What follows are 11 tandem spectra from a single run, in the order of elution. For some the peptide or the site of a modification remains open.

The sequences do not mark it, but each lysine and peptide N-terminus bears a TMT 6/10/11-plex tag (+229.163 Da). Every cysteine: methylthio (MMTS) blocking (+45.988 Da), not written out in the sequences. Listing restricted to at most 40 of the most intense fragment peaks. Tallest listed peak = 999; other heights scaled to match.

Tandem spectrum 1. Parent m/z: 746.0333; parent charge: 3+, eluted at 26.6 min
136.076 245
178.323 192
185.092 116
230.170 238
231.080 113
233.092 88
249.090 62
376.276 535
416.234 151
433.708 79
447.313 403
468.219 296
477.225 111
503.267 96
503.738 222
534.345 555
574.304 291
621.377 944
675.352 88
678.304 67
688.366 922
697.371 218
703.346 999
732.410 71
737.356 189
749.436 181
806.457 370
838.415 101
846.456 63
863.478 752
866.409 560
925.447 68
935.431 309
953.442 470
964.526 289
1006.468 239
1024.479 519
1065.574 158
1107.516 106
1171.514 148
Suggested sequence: ADSAEYSAM(ox)TTGGQSSAK (prob. 99%)
Peaks accounted for: 703.346 = b5 | 621.377 = y4 | 863.478 = y7 | 866.409 = b6 | 534.345 = y3 | 376.276 = y1 | 1024.479 = b8 | 953.442 = b7 | 447.313 = y2 | 806.457 = y6 | 935.431 = b7-H2O | 574.304 = b4 | 964.526 = y8 | 136.076 = imm(Y) | 1006.468 = b8-H2O | 230.170 = intact tag | 749.436 = y5 | 1065.574 = y9 | 416.234 = b2 | 1171.514 = b9 | 231.080 = internal M(ox)T-H2O | 1107.516 = b9-CH4SO | 838.415 = a6 | 503.267 = b3 | 675.352 = a5 | 732.410 = y5-NH3 | 925.447 = a7 | 846.456 = y7-NH3 | 249.090 = internal M(ox)T

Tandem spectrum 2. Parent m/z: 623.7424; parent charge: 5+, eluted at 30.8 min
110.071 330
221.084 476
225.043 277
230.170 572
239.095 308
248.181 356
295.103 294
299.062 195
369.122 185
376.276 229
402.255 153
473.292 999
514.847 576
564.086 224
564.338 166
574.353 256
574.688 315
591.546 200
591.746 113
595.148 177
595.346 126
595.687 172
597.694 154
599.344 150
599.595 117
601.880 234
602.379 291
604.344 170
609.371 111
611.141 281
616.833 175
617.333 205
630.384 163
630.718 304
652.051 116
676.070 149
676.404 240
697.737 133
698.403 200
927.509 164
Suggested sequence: ATAPQTQHVS(ph)PM(ox)RQVEPPTKK (prob. 90%)
Peaks accounted for: 473.292 = b3 | 514.847 = y5++ | 230.170 = intact tag | 110.071 = imm(H) | 376.276 = y1 | 617.333 = b10-H3PO4++ M+1 | 698.403 = b5 | 616.833 = b10-H3PO4++ | 595.687 = y11+++ | 927.509 = b7 | 402.255 = b2

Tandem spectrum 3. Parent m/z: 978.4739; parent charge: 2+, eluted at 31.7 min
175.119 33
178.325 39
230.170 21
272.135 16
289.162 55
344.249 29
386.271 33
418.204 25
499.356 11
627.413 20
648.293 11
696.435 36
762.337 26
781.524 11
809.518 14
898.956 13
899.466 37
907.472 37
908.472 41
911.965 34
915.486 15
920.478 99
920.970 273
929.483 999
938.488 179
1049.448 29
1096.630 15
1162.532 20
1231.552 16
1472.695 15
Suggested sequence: RLQS(ph)IGTENTEENR (prob. 99%)
Peaks accounted for: 929.483 = precursor-H3PO4++ | 289.162 = y2 | 696.435 = b4-H3PO4 | 175.119 = y1 | 386.271 = b1 | 1049.448 = y9 | 762.337 = y6 | 418.204 = y3 | 230.170 = intact tag | 627.413 = b3 | 1162.532 = y10 | 1231.552 = y11-H3PO4 | 272.135 = y2-NH3 | 1472.695 = y13-H3PO4 | 1096.630 = b8-H3PO4 | 809.518 = b5-H3PO4 | 648.293 = y5 | 499.356 = b2

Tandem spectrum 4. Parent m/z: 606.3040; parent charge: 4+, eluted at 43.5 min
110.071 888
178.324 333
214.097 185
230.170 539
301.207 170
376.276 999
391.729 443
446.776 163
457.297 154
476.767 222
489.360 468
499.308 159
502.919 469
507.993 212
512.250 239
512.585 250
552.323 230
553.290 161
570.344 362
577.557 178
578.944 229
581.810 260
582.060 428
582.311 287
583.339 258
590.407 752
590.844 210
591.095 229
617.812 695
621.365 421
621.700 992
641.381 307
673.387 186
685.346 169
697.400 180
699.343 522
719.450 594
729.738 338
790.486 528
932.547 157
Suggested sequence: LNFS(ph)HGTHEYHAETIK (prob. 90%); LNFSHGT(ph)HEYHAETIK (prob. 10%)
Peaks accounted for for the leading candidate: 376.276 = y1 | 110.071 = imm(H) | 590.407 = y3 | 617.812 = b9-H3PO4++ | 719.450 = y4 | 230.170 = intact tag | 790.486 = y5 | 699.343 = b10-H3PO4++ | 489.360 = y2 | 582.060 = precursor-H3PO4++++ M+1 | 582.311 = precursor-H3PO4++++ M+2 | 581.810 = precursor-H3PO4++++ | 673.387 = b4-H3PO4 | 553.290 = b8-H3PO4++ | 457.297 = b2

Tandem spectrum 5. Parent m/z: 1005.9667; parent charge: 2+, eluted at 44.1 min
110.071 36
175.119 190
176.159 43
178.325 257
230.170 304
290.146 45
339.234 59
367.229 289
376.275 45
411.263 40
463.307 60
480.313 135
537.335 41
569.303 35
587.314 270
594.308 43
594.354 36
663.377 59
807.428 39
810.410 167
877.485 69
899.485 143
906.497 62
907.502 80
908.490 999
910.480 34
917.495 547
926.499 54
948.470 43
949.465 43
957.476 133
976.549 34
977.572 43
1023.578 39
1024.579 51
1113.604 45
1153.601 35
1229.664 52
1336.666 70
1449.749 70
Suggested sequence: HLGGS(ph)GSVVPGS(ph)PSLDR (prob. 65%); HLGGSGS(ph)VVPGS(ph)PSLDR (prob. 35%)
Peaks accounted for for the leading candidate: 230.170 = intact tag | 367.229 = b1 | 587.314 = y5 | 175.119 = y1 | 810.410 = y8-H3PO4 | 480.313 = b2 | 906.497 = b8-H3PO4 | 663.377 = b5-H3PO4 | 339.234 = a1 | 290.146 = y2 | 537.335 = b3 | 807.428 = b7-H3PO4 | 110.071 = imm(H) | 594.354 = b4 | 569.303 = y5-H2O

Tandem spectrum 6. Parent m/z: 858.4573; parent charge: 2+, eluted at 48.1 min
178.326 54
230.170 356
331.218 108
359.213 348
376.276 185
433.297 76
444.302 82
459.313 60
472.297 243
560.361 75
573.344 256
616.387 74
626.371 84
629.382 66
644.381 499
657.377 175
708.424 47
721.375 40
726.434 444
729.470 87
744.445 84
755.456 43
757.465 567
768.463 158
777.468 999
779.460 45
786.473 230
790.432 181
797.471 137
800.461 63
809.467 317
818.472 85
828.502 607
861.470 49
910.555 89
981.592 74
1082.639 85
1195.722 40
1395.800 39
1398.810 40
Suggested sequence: EITALAPS(ph)TM(ox)K (prob. 75%); EITALAPST(ph)M(ox)K (prob. 25%)
Peaks accounted for for the leading candidate: 828.502 = b6 | 757.465 = b5 | 644.381 = b4 | 230.170 = intact tag | 359.213 = b1 | 809.467 = precursor-H3PO4++ | 573.344 = b3 | 472.297 = b2 | 376.276 = y1 | 790.432 = y5-H3PO4 | 331.218 = a1 | 729.470 = a5 | 626.371 = b4-H2O | 444.302 = a2 | 560.361 = y3-CH4SO | 616.387 = a4 | 459.313 = y2-CH4SO | 861.470 = y6-H3PO4

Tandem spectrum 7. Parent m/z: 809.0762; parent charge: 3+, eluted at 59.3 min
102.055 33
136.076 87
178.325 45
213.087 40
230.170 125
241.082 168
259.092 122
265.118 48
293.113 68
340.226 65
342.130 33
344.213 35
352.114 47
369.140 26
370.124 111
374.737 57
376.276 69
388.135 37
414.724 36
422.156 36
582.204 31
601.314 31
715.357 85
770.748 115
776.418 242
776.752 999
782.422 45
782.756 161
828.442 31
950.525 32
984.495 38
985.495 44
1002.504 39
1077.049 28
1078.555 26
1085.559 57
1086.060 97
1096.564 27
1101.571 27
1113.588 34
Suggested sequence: NQENISSVLYSDS(ph)FRK (prob. 90%); NQENISSVLYS(ph)DSFRK (prob. 5%)
Peaks accounted for for the leading candidate: 776.418 = precursor-H3PO4+++ | 230.170 = intact tag | 136.076 = imm(Y) | 715.357 = b4 | 376.276 = y1 | 340.226 = y3++ | 374.737 = y4-H3PO4++ | 985.495 = b7-H2O M+1 | 1002.504 = b7 | 984.495 = b7-H2O | 414.724 = y4-H2O++ | 344.213 = b1 | 1113.588 = y7-H3PO4 | 102.055 = imm(E) | 950.525 = y6-H3PO4 | 828.442 = b5 | 601.314 = b3 | 1101.571 = b8

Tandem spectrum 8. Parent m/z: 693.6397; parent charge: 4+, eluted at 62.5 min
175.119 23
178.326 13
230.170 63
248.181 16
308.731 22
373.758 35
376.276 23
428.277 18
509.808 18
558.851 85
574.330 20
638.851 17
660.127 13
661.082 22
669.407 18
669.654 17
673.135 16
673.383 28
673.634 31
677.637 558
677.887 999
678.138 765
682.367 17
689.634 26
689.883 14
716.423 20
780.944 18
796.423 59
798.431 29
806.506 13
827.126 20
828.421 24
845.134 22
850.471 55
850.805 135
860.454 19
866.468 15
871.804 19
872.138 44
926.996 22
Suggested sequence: M(ox)KNAYEESLDQLETLKR (prob. 90%)
Peaks accounted for: 677.887 = precursor-CH4SO++++ M+1 | 678.138 = precursor-CH4SO++++ M+2 | 677.637 = precursor-CH4SO++++ | 558.851 = y7++ | 230.170 = intact tag | 373.758 = y4++ | 828.421 = b10++ | 175.119 = y1 | 926.996 = y13++ | 716.423 = y10++ | 780.944 = y11++ | 866.468 = b16+++

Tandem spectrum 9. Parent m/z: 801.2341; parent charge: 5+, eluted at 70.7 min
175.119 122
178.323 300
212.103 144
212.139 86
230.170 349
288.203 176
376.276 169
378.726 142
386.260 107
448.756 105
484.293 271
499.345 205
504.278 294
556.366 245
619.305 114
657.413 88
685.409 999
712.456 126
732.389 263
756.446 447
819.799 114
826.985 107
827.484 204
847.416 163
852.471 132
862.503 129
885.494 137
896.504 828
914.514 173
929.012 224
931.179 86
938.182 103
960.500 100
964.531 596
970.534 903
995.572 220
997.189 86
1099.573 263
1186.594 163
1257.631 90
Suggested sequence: VGLGEAASVPGT(ph)VKPEDKLEAPELDLDSELR (prob. 60%); VGLGEAAS(ph)VPGTVKPEDKLEAPELDLDSELR (prob. 35%)
Peaks accounted for for the leading candidate: 685.409 = b5 | 896.504 = b8-H2O | 756.446 = b6 | 230.170 = intact tag | 504.278 = y4 | 732.389 = y6 | 1099.573 = y17++ | 556.366 = b4 | 929.012 = y14++ | 995.572 = b9-H2O | 499.345 = b3 | 827.484 = b7 | 288.203 = y2 | 914.514 = b8 | 1186.594 = y10 | 847.416 = y7 | 885.494 = y19+++ | 852.471 = y18+++ | 175.119 = y1 | 619.305 = y5 | 386.260 = b2 | 960.500 = y8 | 1257.631 = y11 | 657.413 = a5 | 997.189 = y22+++

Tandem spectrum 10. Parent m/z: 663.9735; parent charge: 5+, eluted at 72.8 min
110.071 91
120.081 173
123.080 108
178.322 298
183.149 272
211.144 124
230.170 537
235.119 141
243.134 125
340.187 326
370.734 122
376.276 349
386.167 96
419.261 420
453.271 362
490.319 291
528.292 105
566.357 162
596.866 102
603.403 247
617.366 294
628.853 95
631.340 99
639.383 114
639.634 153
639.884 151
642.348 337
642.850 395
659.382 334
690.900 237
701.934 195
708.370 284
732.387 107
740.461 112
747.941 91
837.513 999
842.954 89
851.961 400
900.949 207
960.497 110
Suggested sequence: QGS(ph)FTIDKPSSNIPIELIPHINK (prob. 65%); QGSFT(ph)IDKPSSNIPIELIPHINK (prob. 30%)
Peaks accounted for for the leading candidate: 837.513 = y5 | 230.170 = intact tag | 419.261 = y5++ | 851.961 = b12-H3PO4++ | 453.271 = internal IPIE | 376.276 = y1 | 659.382 = b8-H3PO4++ | 340.187 = internal PIE | 490.319 = y2 | 708.370 = b8++ | 183.149 = internal IP-CO | 603.403 = y3 | 900.949 = b12++ | 701.934 = y10++ | 120.081 = imm(F) | 566.357 = internal PIELI | 235.119 = internal PH | 243.134 = internal IE | 211.144 = internal IP | 370.734 = y4++ | 740.461 = y4 | 960.497 = b7-H3PO4 | 732.387 = b5-H3PO4 | 596.866 = y8++ | 631.340 = b4-H3PO4 | 386.167 = internal PSSN | 110.071 = imm(H)

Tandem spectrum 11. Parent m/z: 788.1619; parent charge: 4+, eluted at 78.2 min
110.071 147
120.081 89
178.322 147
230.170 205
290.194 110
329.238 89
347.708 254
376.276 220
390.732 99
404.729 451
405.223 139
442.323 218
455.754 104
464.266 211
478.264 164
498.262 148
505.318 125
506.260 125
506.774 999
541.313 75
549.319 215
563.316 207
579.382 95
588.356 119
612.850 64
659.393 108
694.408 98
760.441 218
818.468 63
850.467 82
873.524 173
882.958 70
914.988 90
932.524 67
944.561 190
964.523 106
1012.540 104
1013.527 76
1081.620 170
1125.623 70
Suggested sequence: VIHDNFGIVEGLM(ox)TTVHAIT(ph)ATQK (prob. 35%); VIHDNFGIVEGLM(ox)TT(ph)VHAITATQK (prob. 25%); VIHDNFGIVEGLM(ox)T(ph)TVHAITATQK (prob. 25%); VIHDNFGIVEGLM(ox)TTVHAITAT(ph)QK (prob. 5%)
Peaks accounted for for the leading candidate: 506.774 = b7++ | 404.729 = b5++ | 347.708 = b4++ | 376.276 = y1 | 442.323 = b2 | 563.316 = b8++ | 230.170 = intact tag | 478.264 = b6++ | 498.262 = b7-NH3++ | 110.071 = imm(H) | 588.356 = y3-NH3 | 290.194 = b3++ | 659.393 = y4-NH3 | 1012.540 = b7 | 694.408 = b4 | 579.382 = b3 | 329.238 = b1 | 120.081 = imm(F) | 1125.623 = b8 | 612.850 = b9++

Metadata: Sample: Mus musculus. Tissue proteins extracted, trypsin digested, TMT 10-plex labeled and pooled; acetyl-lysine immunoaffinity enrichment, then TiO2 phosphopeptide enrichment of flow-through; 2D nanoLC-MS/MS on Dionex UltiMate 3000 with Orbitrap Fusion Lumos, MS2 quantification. The sample: strain: C57BL/6J; material: quadriceps muscle; extract: TiO2 phosphopeptide enrichment (acetyl-lysine flow-through); sex: male; mixed groups: young, aged, aged + Corylin, pooled reference. The protease here was trypsin. The mass spectrometer was Orbitrap Fusion Lumos.